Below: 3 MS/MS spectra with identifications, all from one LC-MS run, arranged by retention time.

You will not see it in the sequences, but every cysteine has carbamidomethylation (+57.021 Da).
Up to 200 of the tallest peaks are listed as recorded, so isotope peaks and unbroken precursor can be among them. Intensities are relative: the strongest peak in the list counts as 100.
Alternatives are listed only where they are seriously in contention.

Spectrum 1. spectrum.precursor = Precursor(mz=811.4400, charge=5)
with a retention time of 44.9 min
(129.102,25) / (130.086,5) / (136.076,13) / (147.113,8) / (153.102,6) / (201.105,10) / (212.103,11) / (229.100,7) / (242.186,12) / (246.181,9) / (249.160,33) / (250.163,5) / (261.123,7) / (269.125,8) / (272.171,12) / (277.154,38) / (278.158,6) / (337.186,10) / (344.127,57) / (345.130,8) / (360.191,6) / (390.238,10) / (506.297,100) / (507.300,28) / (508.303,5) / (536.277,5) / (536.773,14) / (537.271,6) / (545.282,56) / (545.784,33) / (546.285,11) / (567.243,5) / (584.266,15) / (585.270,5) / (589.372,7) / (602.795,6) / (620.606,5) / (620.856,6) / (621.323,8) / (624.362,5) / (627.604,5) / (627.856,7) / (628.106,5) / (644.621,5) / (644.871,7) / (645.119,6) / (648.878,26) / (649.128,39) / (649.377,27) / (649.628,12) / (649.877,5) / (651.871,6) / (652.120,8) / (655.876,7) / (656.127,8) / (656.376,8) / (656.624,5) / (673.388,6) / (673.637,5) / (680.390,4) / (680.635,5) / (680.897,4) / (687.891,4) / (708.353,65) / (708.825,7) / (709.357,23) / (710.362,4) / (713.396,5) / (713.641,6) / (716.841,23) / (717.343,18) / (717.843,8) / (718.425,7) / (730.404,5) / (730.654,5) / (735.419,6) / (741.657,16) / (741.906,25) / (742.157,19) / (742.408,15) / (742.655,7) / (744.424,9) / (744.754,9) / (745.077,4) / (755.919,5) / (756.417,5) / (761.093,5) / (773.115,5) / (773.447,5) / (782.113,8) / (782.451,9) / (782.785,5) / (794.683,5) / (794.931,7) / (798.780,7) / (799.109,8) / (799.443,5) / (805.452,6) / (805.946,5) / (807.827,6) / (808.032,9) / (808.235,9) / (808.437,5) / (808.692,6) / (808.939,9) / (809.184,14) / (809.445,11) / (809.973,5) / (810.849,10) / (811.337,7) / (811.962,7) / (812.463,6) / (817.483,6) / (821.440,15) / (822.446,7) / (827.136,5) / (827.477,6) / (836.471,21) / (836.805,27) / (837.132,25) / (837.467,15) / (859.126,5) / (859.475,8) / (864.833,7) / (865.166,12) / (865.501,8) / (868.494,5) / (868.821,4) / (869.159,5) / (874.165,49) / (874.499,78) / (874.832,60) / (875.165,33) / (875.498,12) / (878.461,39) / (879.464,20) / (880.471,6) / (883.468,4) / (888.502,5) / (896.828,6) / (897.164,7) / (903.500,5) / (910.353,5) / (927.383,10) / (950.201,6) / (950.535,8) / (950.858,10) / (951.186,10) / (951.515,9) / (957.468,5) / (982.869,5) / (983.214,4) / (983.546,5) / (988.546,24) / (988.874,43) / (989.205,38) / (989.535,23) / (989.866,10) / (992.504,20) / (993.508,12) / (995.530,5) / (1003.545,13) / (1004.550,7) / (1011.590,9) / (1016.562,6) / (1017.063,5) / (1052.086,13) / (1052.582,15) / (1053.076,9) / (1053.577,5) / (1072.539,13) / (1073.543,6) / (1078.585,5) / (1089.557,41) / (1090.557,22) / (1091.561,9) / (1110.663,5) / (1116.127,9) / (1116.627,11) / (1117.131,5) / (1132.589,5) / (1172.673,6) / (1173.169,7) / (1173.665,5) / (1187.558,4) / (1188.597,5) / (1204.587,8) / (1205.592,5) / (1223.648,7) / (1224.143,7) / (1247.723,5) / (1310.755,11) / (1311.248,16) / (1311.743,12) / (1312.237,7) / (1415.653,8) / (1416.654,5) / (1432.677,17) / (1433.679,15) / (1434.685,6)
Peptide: IYLKAEVADEKLHVTVRDAKNLIPMDPNGLSDPYVK with an M+1 precursor 0.90
Mods: none
Monoisotopic mass: 4051.1452 Da
Order not fixed by the main ion series: I1-Y2, K4-A5, E6-V7, A8-D9, K11-H13, T15-N21, P24-M25, P33-Y34
What each peak is:
mz,ion
506.297,y4
874.499,b23^3 iso1
708.353,y6
874.832,b23^3 iso2
344.127,int. PMD
545.282,y10^2
874.165,b23^3
988.874,b26^3 iso1
1089.557,y10
878.461,y8
277.154,b2
989.205,b26^3 iso2
545.784,y10^2 iso1
249.160,a2
875.165,b23^3 iso3
507.300,y4 iso1
836.805,b22^3 iso1
129.102,y1-H2O
837.132,b22^3 iso2
988.546,b26^3
989.535,b26^3 iso3
716.841,y13^2
709.357,y6 iso1
1090.557,y10 iso1
836.471,b22^3
879.464,y8 iso1
992.504,y9
717.343,y13^2 iso1
1432.677,y13
1311.248,b23^2 iso1
1433.679,y13 iso1
821.440,y7
584.266,int. PNGLSD
837.467,b22^3 iso3
536.773,y10-NH3^2
1072.539,y10-NH3
1003.545,b9
136.076,imm. Y
242.186,int. LK
1311.743,b23^2 iso2
993.508,y9 iso1
212.103,int. PN
546.285,y10^2 iso2
1310.755,b23^2
201.105,int. PM-CO
390.238,b3
808.032,precursor-NH3^5 iso1
246.181,y2
1091.561,y10 iso2
808.235,precursor-NH3^5 iso2
1204.587,y11
621.323,y5
345.130,int. PMD iso1
147.113,y1
799.109,b21^3 iso1
269.125,int. PNG
950.535,b25^3 iso1
1415.653,y13-NH3
717.843,y13^2 iso2
1004.550,b9 iso1
261.123,int. PY
822.446,y7 iso1
229.100,int. PM
589.372,b5
1312.237,b23^2 iso3
798.780,b21^3
880.471,y8 iso2
950.201,b25^3
1073.543,y10-NH3 iso1
278.158,b2 iso1
805.452,b14^2
817.483,b7
1434.685,y13 iso2
807.827,precursor-NH3^5
360.191,int. PYV
537.271,y10-NH3^2 iso1
602.795,y11^2
808.437,precursor-NH3^5 iso3
250.163,a2 iso1
755.919,b13^2
1205.592,y11 iso1
536.277,y10-H2O^2
1132.589,b10
1416.654,y13-NH3 iso1
585.270,int. PNGLSD iso1
508.303,y4 iso2
799.443,b21^3 iso2
756.417,b13^2 iso1
130.086,y1-NH3
1187.558,y11-NH3
710.362,y6 iso2

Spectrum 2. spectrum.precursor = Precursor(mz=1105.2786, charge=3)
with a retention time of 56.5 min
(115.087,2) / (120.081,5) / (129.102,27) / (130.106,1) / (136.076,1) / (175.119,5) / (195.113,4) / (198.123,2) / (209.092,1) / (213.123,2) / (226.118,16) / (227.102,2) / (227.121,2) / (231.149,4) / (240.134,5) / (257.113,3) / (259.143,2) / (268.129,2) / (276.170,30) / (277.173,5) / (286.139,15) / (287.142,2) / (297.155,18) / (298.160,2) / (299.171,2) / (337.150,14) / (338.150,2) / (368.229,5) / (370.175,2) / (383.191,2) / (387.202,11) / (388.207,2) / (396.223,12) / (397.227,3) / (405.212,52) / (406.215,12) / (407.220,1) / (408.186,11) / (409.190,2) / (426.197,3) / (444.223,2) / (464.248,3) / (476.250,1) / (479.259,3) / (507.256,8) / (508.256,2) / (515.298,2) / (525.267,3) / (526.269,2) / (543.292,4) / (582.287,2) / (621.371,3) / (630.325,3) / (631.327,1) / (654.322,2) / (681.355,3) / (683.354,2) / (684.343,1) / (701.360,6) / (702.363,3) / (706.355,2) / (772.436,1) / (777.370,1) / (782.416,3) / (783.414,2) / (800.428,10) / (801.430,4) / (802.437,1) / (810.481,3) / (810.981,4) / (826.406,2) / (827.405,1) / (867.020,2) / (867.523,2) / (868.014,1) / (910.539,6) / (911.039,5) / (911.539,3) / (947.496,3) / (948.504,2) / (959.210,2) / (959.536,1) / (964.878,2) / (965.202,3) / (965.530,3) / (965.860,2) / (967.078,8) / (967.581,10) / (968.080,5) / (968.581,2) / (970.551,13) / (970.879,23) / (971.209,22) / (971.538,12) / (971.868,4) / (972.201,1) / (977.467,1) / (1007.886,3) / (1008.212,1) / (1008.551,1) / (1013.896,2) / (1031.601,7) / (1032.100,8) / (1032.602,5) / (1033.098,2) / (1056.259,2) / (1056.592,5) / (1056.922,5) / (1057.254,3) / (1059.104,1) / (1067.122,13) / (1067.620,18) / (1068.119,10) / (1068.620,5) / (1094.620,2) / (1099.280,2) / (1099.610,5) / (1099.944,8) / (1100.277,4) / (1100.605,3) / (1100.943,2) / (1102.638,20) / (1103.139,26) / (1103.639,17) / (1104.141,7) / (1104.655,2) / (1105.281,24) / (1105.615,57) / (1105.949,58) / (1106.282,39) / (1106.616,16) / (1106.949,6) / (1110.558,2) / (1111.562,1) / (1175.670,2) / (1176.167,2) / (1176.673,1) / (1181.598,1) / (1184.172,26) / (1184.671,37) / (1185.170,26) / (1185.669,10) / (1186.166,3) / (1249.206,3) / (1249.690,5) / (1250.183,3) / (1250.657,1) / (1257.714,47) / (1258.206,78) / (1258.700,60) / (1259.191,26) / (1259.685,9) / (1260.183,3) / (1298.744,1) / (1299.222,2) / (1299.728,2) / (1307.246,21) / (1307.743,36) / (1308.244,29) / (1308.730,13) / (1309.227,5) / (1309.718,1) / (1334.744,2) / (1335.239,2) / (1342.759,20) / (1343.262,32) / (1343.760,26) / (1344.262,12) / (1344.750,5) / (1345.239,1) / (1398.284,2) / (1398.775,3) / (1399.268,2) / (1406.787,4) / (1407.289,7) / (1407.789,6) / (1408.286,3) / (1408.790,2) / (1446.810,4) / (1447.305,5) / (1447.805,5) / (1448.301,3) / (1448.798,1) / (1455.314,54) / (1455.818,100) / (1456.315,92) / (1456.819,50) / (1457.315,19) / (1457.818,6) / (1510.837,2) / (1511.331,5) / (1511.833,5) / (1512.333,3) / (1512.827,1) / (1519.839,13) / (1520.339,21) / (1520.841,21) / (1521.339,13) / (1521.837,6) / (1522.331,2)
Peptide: FKEPQAVFYAAEISIGLFFLHKRGIIYR 0.99
Mods: none
Monoisotopic mass: 3312.8176 Da
Order not fixed by the main ion series: G16-R23, G24-Y27
What each peak is:
mz,ion
1455.818,y25^2 iso1
1456.315,y25^2 iso2
1258.206,y21^2 iso1
1258.700,y21^2 iso2
1105.949,precursor^3 iso2
1105.615,precursor^3 iso1
1455.314,y25^2
405.212,b3
1456.819,y25^2 iso3
1257.714,y21^2
1106.282,precursor^3 iso3
1184.671,y20^2 iso1
1307.743,y22^2 iso1
1343.262,y23^2 iso1
276.170,b2
1308.244,y22^2 iso2
1103.139,y19^2 iso1
1343.760,y23^2 iso2
1185.170,y20^2 iso2
1259.191,y21^2 iso3
1184.172,y20^2
1105.281,precursor^3
970.879,y25^3 iso1
971.209,y25^3 iso2
1520.841,y26^2 iso2
1520.339,y26^2 iso1
1307.246,y22^2
1102.638,y19^2
1342.759,y23^2
1067.620,y18^2 iso1
297.155,int. PQA
1103.639,y19^2 iso2
226.118,int. PQ
1519.839,y26^2
1067.122,y18^2
970.551,y25^3
1521.339,y26^2 iso3
971.538,y25^3 iso3
1344.262,y23^2 iso3
396.223,int. PQAV
406.215,b3 iso1
387.202,b3-H2O
1185.669,y20^2 iso3
800.428,b7
1068.119,y18^2 iso2
967.581,y16^2 iso1
1032.100,y17^2 iso1
967.078,y16^2
1099.944,precursor-NH3^3 iso1
1104.141,y19^2 iso3
1031.601,y17^2
1407.289,y24^2 iso1
910.539,y15^2
1407.789,y24^2 iso2
701.360,b6
175.119,y1
1511.331,y26-NH3^2
1447.805,y25-NH3^2 iso2
1511.833,y26-NH3^2 iso1
1099.610,precursor-NH3^3
1032.602,y17^2 iso2
968.080,y16^2 iso2
911.039,y15^2 iso1
120.081,imm. F
1447.305,y25-NH3^2 iso1
1056.922,y27^3 iso2
277.173,b2 iso1
1068.620,y18^2 iso3
1056.592,y27^3 iso1
801.430,b7 iso1
1100.277,precursor-NH3^3 iso2
1406.787,y24^2
1446.810,y25-NH3^2
810.981,y13^2 iso1
543.292,int. PQAVF
1512.333,y26-NH3^2 iso2
947.496,b8
1398.775,y24-NH3^2 iso1
911.539,y15^2 iso2
1100.605,precursor-NH3^3 iso3
810.481,y13^2
630.325,b5
782.416,b7-H2O
426.197,int. EPQA
1408.286,y24^2 iso3
397.227,int. PQAV iso1
1057.254,y27^3 iso3
702.363,b6 iso1
1448.301,y25-NH3^2 iso3
621.371,y5
706.355,int. PQAVFY
298.160,int. PQA iso1
1510.837,y26-H2O^2
198.123,int. PQ-CO
1398.284,y24-NH3^2
1099.280,precursor-H2O^3
388.207,b3-H2O iso1
1056.259,y27^3
259.143,b2-NH3
1033.098,y17^2 iso3
1110.558,b9
867.020,y14^2
683.354,b6-H2O
783.414,b7-H2O iso1
1176.167,y20-NH3^2 iso1
948.504,b8 iso1
968.581,y16^2 iso3
1175.670,y20-NH3^2
227.102,int. EP
1399.268,y24-NH3^2 iso2
299.171,int. QAV
227.121,int. PQ iso1
867.523,y14^2 iso1
407.220,b3 iso2
209.092,int. EP-H2O
1512.827,y26-NH3^2 iso3
1111.562,b9 iso1
1176.673,y20-NH3^2 iso2
1181.598,b10
136.076,imm. Y
631.327,b5 iso1
772.436,a7
802.437,b7 iso2
684.343,b6-NH3

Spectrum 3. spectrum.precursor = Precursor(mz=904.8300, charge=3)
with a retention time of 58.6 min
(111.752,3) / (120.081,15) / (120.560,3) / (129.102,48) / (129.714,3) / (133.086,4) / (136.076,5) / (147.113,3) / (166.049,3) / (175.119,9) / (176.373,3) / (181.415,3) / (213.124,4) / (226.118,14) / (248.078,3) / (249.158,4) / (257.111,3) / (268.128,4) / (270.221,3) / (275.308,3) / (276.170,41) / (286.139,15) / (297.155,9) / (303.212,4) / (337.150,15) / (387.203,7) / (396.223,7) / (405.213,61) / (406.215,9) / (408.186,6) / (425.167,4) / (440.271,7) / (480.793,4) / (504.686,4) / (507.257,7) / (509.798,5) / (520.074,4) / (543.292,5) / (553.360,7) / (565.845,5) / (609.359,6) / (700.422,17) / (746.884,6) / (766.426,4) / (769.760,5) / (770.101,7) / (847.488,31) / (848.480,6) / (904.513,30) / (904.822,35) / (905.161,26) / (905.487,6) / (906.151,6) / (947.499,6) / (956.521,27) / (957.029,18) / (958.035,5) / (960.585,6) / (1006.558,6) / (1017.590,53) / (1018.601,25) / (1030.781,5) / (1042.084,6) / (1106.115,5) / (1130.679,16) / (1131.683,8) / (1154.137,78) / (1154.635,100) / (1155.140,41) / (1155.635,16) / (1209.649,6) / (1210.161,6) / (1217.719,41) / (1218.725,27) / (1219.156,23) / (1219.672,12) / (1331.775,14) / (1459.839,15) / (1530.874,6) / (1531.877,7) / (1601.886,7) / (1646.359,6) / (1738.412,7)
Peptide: FKEPQAVFYAAEISIGLFFLHKR with an M+1 precursor 0.90
Mods: none
Monoisotopic mass: 2710.4635 Da
Order not fixed by the main ion series: F1-K2, P4-V7, E12-I13
What each peak is:
mz,ion
1154.635,y20^2 iso1
1154.137,y20^2
405.213,b3
1017.590,y8
1155.140,y20^2 iso2
1217.719,y10
276.170,b2
847.488,y6
1218.725,y10 iso1
956.521,y16^2
1018.601,y8 iso1
957.029,y16^2 iso1
700.422,y5
1130.679,y9
1155.635,y20^2 iso3
1459.839,y12
120.081,imm. F
226.118,int. PQ
406.215,b3 iso1
175.119,y1
297.155,int. PQA
1131.683,y9 iso1
1531.877,y13 iso1
440.271,y3
387.203,b3-H2O
770.101,y20^3 iso1
396.223,int. PQAV
553.360,y4
1601.886,y14
1530.874,y13
947.499,b8
1209.649,y21-H2O^2
960.585,y7
609.359,y10^2
543.292,int. PQAVF
136.076,imm. Y
769.760,y20^3
565.845,y9^2
480.793,y7^2
303.212,y2

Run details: Origin (species): Homo sapiens. Digestion: trypsin. Peptide fragmentation: HCD.